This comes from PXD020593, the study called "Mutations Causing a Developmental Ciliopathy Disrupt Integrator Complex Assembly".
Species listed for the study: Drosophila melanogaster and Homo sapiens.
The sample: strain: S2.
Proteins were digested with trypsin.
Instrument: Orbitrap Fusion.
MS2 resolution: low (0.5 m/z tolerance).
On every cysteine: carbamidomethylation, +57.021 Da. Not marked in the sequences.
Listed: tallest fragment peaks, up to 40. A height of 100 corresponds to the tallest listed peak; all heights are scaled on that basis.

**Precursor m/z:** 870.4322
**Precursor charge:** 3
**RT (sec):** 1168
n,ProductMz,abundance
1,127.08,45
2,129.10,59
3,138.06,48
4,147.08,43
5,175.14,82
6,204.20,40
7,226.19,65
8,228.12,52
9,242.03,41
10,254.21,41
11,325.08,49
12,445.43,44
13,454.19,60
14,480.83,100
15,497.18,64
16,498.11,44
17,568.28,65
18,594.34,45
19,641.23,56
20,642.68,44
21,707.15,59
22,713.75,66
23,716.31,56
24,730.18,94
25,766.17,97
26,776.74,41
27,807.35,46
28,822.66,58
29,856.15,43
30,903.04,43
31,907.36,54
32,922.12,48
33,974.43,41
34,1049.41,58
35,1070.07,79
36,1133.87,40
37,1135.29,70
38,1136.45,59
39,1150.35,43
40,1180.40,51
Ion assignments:
y7+	766.17
y15++	730.18
y1+	175.14
y11+	1135.29
y18+++ or y11++	568.28
y4+	497.18
b9++	454.19
y11+ isotope	1136.45
b7+	707.15
b11+	1049.41
b9+	907.36
b12+	1150.35
Top hit: HNN[+0.9840]GGLLVTAATPGVAPNSAPGDANHR
Chance of being right: 65%
Other possibilities: HN[+0.9840]NGGLLVTAATPGVAPNSAPGDANHR, 20%
Too few site-determining ions to place the modification firmly.
Observed mass: 2608.275 Da